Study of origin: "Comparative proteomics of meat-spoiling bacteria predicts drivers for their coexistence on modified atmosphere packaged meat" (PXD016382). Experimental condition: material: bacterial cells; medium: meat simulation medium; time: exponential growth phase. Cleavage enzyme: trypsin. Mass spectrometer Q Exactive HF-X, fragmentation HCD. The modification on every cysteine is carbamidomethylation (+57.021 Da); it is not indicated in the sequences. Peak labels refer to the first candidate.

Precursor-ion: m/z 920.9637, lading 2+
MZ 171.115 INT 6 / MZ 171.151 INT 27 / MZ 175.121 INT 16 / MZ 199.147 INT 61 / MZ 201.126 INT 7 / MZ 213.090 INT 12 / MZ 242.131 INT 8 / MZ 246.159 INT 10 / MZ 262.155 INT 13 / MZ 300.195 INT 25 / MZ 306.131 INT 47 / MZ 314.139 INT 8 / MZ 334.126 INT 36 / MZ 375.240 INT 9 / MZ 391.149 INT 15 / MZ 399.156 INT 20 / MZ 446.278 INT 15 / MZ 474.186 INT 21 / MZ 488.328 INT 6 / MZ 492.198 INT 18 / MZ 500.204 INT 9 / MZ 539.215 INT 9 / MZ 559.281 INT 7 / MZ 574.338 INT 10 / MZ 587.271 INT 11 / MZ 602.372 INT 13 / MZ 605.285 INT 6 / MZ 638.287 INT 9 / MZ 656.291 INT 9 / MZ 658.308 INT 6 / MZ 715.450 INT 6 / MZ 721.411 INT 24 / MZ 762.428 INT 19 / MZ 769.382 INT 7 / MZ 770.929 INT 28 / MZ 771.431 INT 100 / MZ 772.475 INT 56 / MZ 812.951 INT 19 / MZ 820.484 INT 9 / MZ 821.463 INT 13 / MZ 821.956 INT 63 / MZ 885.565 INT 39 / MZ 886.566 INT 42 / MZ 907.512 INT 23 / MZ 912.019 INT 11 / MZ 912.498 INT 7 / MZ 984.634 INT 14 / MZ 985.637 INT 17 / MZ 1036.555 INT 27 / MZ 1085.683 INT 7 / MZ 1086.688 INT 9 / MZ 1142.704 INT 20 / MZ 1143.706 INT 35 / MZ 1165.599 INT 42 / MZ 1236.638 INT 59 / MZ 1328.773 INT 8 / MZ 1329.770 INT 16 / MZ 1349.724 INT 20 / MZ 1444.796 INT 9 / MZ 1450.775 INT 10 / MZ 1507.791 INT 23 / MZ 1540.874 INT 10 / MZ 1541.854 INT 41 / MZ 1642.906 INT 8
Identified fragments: 175.121 (y1 +R), 246.159 (y2 +A), 446.278 (y4 +SI), 574.338 (y5 +Q), 721.411 (y6 +F), 820.484 (y7 +V), 907.512 (y8 +S), 1036.555 (y9 +E), 1165.599 (y10 +E), 1236.638 (y11 +A), 1349.724 (y12 +L), 1450.775 (y13 +T), 1507.791 (y14 +G), 334.126 (b2 +M(ox)W), 391.149 (b3 +G), 492.198 (b4 +T), 605.285 (b5 +L), 474.186 (b4-H2O), 587.271 (b5-H2O), 658.308 (b6-H2O), 306.131 (a2)
Ranking:
  M(ox)WGTLAEESVFQSIAR, 99%
PTMs: oxidation on M1
Elemental formula: C81H125N21O26S
Precursor mass error: +16.5 ppm
Explained intensity: 34%
Bond coverage: 13 of 15
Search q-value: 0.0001
From protein: S1-like domain-containing RNA-binding protein (RAK27_17415, A0AAW9K9F3)
Precursor neutral mass: 1839.913 Da
Likely co-fragmented peptide: VVTPDGEGTVIGLNLLSR, charge 2, m/z 920.53; its peaks: 199.147 (b2), 262.155 (y2), 300.195 (b3), 375.240 (y3), 488.328 (y4), 602.372 (y5), 715.450 (y6), 772.475 (y7), 885.565 (y8), 984.634 (y9), 1085.683 (y10), 1142.704 (y11), 1328.773 (y13)